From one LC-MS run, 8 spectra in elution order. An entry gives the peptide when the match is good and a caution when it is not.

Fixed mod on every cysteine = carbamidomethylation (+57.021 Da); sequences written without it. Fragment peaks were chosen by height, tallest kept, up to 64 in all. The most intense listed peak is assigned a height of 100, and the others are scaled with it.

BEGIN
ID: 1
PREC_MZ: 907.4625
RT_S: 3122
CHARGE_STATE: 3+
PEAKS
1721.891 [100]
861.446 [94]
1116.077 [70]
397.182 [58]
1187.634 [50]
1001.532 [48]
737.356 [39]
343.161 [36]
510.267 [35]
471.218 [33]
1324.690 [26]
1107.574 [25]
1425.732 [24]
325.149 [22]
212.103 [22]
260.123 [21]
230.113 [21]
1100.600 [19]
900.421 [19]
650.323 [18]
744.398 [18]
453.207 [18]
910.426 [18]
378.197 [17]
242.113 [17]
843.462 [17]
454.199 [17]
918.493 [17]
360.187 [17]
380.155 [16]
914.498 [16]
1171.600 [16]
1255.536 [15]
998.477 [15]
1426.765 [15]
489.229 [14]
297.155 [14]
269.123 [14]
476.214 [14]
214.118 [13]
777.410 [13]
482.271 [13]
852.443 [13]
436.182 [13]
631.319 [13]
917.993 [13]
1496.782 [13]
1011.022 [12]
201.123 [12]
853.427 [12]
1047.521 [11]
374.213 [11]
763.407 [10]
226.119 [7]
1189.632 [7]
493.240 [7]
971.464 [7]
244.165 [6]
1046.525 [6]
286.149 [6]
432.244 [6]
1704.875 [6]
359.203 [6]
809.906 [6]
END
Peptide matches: {"TGTTQPNGQIPQATHSVSAVLQEAQR picked at isotope +1": "90%"}
Molecular formula: C113H187N37O41
Assigned peaks: y16+ at 1721.891 | y16++ at 861.446 | y21++ at 1116.077 | int. QPNG at 397.182 | y11+ at 1187.634 | y9+ at 1001.532 | b4-H2O+ at 343.161 | int. PNGQI at 510.267 | b5-H2O+ at 471.218 | y12+ at 1324.690 | y21-NH3++ at 1107.574 | y13+ at 1425.732 | int. PN at 212.103 | b3+ at 260.123 | int. TQ at 230.113 | y10+ at 1100.600 | y6+ at 744.398 | b3-H2O+ at 242.113 | y7+ at 843.462 | y17++ iso1 at 918.493 | y8+ at 914.498 | y22-NH3++ at 1171.600 | b10+ at 998.477 | b5+ at 489.229 | int. PQA at 297.155 | int. PNG at 269.123 | y16-H2O++ at 852.443 | y5+ at 631.319 | y17++ at 917.993 | y14+ at 1496.782 | y3+ at 374.213 | int. QP at 226.119 | y2-NH3+ at 286.149 | y16-NH3+ at 1704.875

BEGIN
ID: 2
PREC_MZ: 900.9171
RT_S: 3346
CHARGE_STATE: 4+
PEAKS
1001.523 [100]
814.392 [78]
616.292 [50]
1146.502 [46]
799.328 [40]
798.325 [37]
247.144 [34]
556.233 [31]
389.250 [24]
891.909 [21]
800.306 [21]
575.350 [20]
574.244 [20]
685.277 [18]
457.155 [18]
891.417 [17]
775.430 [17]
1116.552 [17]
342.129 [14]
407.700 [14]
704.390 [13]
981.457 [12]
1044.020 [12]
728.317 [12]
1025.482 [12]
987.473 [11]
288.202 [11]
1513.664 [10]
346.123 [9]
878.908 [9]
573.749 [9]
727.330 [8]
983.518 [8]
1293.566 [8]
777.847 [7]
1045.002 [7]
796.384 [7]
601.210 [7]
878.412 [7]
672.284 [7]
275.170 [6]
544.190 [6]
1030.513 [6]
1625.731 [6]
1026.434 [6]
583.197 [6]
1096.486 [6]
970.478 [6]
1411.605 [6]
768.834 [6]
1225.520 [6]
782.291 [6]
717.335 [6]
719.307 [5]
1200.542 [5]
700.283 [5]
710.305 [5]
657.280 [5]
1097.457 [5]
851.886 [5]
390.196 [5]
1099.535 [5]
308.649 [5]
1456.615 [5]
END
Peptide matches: {"SKPSSPVVSEKEFNLDDNIPEDDSGVPTPEDAGK picked at isotope +1": "65%", "SKPSSPVVSEKEFNLDDN(deam)IPEDDSGVPTPEDAGK": "10%", "SKPSSPVVSEKEFN(deam)LDDNIPEDDSGVPTPEDAGK": "10%"}
Assigned peaks for the first candidate: y8+ at 814.392 | y6+ at 616.292 | int. PEDD at 457.155 | int. PED at 342.129 | y8++ at 407.700 | b19++ at 1044.020 | b18++ at 987.473 | y15+ at 1513.664 | y8-H2O+ at 796.384 | int. PEDDSG at 601.210 | y3+ at 275.170 | int. PEDDS at 544.190 | y10+ at 970.478 | y7+ at 717.335 | y4+ at 390.196 | y6++ at 308.649

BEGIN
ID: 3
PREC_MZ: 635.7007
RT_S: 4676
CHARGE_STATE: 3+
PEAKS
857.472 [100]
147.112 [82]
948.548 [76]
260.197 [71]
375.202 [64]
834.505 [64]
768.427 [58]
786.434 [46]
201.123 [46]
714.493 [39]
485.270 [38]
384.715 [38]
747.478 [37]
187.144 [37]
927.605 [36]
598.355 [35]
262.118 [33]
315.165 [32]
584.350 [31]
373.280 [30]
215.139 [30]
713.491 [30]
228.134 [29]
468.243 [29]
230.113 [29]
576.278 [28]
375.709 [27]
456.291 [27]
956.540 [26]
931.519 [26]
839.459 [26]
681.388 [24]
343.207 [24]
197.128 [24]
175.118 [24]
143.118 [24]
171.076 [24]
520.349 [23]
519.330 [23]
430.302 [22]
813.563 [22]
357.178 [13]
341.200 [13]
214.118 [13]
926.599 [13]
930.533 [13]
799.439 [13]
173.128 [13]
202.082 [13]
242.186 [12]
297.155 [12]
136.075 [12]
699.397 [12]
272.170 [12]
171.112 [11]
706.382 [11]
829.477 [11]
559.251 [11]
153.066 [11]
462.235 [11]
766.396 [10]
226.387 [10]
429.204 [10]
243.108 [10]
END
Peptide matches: {"KIENLTSAVNSLNFIIK picked at isotope +1": "90%"}
Molecular formula: C86H146N22O26
Assigned peaks: b8+ at 857.472 | y1+ at 147.112 | y8+ at 948.548 | y2+ at 260.197 | int. LNF at 375.202 | y7+ at 834.505 | b7-H2O+ at 768.427 | b7+ at 786.434 | int. SL at 201.123 | b4+ at 485.270 | b7-H2O++ at 384.715 | y6+ at 747.478 | y3++ at 187.144 | b5+ at 598.355 | int. NF at 262.118 | int. NSL at 315.165 | y3+ at 373.280 | int. LT at 215.139 | int. NL at 228.134 | b4-NH3+ at 468.243 | b9+ at 956.540 | y8-NH3+ at 931.519 | b8-H2O+ at 839.459 | b6-H2O+ at 681.388 | int. LT-H2O at 197.128 | int. AV-CO at 143.118 | y4+ at 520.349 | int. IEN at 357.178 | b6-H2O++ at 341.200 | int. VN at 214.118 | y8-H2O+ at 930.533 | int. SL-CO at 173.128 | int. NS at 202.082 | b2+ at 242.186 | int. NSL-H2O at 297.155 | b6+ at 699.397 | int. AV at 171.112 | a8+ at 829.477 | int. SLNF at 462.235

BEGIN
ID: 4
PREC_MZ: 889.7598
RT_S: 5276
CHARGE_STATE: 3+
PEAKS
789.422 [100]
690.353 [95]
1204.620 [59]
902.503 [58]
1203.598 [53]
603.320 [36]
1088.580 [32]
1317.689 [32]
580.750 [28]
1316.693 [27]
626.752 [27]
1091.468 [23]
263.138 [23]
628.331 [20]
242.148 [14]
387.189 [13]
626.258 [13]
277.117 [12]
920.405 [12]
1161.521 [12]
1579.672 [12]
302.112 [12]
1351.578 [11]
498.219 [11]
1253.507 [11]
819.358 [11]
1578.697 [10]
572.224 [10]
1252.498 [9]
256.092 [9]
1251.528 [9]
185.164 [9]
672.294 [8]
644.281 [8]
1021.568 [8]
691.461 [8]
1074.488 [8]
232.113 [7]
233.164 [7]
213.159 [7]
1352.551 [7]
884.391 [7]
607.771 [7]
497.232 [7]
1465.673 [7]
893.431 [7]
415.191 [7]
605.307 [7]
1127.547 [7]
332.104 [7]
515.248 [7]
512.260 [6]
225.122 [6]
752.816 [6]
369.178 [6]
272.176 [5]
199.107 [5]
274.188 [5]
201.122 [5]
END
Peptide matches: {"IFNHCFTGNCVIDWLVSNQSVR picked at isotope +1": "90%"}
Molecular formula: C117H176N34O34S2
Assigned peaks: y7+ at 789.422 | y6+ at 690.353 | y8+ at 902.503 | y10+ at 1203.598 | y5+ at 603.320 | y9+ at 1088.580 | y11+ iso1 at 1317.689 | y11+ at 1316.693 | b9+ at 1091.468 | b10++ at 626.258 | b7+ at 920.405 | int. DW at 302.112 | b6+ at 819.358 | b13+ at 1578.697 | int. VI-CO at 185.164 | b5+ at 672.294 | a2+ at 233.164 | int. VI at 213.159 | int. GNC at 332.104 | b4+ at 512.260 | y2+ at 274.188

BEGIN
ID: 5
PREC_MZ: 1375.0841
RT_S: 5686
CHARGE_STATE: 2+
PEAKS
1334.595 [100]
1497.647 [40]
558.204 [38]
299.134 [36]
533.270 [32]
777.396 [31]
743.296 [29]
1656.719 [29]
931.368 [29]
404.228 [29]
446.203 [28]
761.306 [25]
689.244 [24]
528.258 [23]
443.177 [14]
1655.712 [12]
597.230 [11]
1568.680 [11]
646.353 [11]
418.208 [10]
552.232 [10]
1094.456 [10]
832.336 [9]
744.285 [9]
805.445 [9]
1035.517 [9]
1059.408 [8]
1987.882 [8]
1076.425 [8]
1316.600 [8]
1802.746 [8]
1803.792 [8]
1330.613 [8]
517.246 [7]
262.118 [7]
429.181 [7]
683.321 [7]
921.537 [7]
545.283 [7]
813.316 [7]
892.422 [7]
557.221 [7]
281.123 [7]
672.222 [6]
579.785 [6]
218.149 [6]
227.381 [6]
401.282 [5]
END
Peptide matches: {"EADPSNFAN(deam)FSAYPSEEDMIEWAK": "55%", "EADPSNFANFSAYPSEEDMIEWAK picked at isotope +1": "40%"}
The extra dalton could be deamidation or an isotope peak.
Assigned peaks for the first candidate: y11+ at 1334.595 | y12+ at 1497.647 | int. PSEED at 558.204 | int. PSN at 299.134 | y4+ at 533.270 | y6+ at 777.396 | b7-H2O+ at 743.296 | y3+ at 404.228 | int. PSNF at 446.203 | b7+ at 761.306 | int. PSEEDM at 689.244 | int. PSEE at 443.177 | y14+ at 1655.712 | y13+ at 1568.680 | y5+ at 646.353 | b10+ at 1094.456 | b8+ at 832.336 | b7-NH3+ at 744.285 | b10-H2O+ at 1076.425 | y11-H2O+ at 1316.600 | int. NF at 262.118 | y7+ at 892.422 | int. PSN-H2O at 281.123 | y2+ at 218.149

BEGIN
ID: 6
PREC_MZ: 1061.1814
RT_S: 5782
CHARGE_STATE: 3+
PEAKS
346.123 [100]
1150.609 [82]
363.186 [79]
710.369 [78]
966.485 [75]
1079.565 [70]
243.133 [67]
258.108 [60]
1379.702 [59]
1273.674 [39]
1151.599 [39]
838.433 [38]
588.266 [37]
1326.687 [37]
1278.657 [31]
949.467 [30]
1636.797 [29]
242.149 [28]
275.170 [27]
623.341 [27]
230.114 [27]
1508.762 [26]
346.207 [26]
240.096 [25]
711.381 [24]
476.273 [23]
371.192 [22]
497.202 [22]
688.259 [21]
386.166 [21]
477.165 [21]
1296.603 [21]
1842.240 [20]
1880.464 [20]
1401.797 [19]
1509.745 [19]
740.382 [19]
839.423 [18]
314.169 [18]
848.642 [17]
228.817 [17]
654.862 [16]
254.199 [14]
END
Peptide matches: {"SEEMQTVQQEQLLQETQALQQSFLSEK picked at isotope +1": "85%"}
Molecular formula: C134H218N36O51S
Assigned peaks: b3+ at 346.123 | y10+ at 1150.609 | y3+ at 363.186 | y6+ at 710.369 | y8+ at 966.485 | y9+ at 1079.565 | int. QE at 258.108 | y12+ at 1379.702 | y7+ at 838.433 | y11+ at 1278.657 | y8-NH3+ at 949.467 | y14+ at 1636.797 | int. QL at 242.149 | y5+ at 623.341 | int. QT at 230.114 | y13+ at 1508.762 | int. QE-H2O at 240.096 | y4+ at 476.273 | int. EQL at 371.192 | b6-H2O+ at 688.259 | int. QQE at 386.166 | b4+ at 477.165

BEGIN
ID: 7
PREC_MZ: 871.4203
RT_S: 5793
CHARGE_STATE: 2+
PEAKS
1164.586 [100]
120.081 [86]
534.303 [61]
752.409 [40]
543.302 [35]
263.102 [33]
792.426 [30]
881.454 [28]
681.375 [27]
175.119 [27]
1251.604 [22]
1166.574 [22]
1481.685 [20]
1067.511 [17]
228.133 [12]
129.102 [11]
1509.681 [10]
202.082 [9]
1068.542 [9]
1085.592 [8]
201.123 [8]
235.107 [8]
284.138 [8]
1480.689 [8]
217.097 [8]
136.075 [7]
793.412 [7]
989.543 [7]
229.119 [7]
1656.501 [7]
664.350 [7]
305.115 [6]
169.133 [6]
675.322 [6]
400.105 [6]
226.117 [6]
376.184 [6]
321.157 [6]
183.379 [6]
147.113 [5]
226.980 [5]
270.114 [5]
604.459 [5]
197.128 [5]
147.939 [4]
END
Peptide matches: {"FDLNSPWEAFPVYR picked at isotope +1": "90%"}
Molecular formula: C84H113N19O22
Assigned peaks: y9+ at 1164.586 | F immonium at 120.081 | y4+ at 534.303 | y6+ at 752.409 | b2+ at 263.102 | y7+ at 881.454 | y5+ at 681.375 | y1+ at 175.119 | y10+ at 1251.604 | y8+ at 1067.511 | int. LN at 228.133 | int. NS at 202.082 | int. DL-CO at 201.123 | a2+ at 235.107 | int. PW at 284.138 | Y immonium at 136.075 | int. DL at 229.119 | y5-NH3+ at 664.350 | int. PV-CO at 169.133 | b3+ at 376.184 | y2-NH3+ at 321.157 | int. PV at 197.128

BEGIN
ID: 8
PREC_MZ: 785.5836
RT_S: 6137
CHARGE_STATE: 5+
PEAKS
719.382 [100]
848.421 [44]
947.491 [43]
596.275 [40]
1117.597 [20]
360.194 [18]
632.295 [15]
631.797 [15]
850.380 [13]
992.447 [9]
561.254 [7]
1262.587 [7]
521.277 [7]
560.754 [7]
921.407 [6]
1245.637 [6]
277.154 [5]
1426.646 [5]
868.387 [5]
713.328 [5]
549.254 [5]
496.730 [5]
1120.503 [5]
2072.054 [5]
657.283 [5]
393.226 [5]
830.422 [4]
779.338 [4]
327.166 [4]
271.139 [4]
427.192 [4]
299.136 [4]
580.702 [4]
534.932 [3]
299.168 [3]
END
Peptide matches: {"ALCGFTEAAAQAAYLVGVSDPNSQAGQQGLVEPTQFAR picked at isotope +1": "65%", "ALCGFTEAAAQAAYLVGVSDPN(deam)SQAGQQGLVEPTQFAR": "10%", "ALCGFTEAAAQAAYLVGVSDPNSQ(deam)AGQQGLVEPTQFAR": "5%", "ALCGFTEAAAQAAYLVGVSDPNSQAGQ(deam)QGLVEPTQFAR": "5%"}
Assigned peaks for the first candidate: y6+ at 719.382 | y7+ at 848.421 | y8+ at 947.491 | y10+ at 1117.597 | y6++ at 360.194 | b6-H2O+ at 632.295 | b8+ at 850.380 | b10+ at 992.447 | b13+ at 1262.587 | y4+ at 521.277 | b9+ at 921.407 | y11+ at 1245.637 | int. YL at 277.154 | b5+ at 549.254 | b11+ at 1120.503 | y3+ at 393.226 | y7-H2O+ at 830.422 | b7+ at 779.338 | int. PTQ at 327.166 | int. AAQ at 271.139 | int. PNSQ at 427.192 | int. PNS at 299.136 | int. QGL at 299.168

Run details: In terms of species, the sample is from Homo sapiens. Conditions of this sample: clinical group: rheumatoid arthritis; material: CD8+ T cells; treatment: tocilizumab; time: 4 months; method: LC-MS/MS Q Exactive. Protein digestion was performed with trypsin. Ions fragmented via HCD.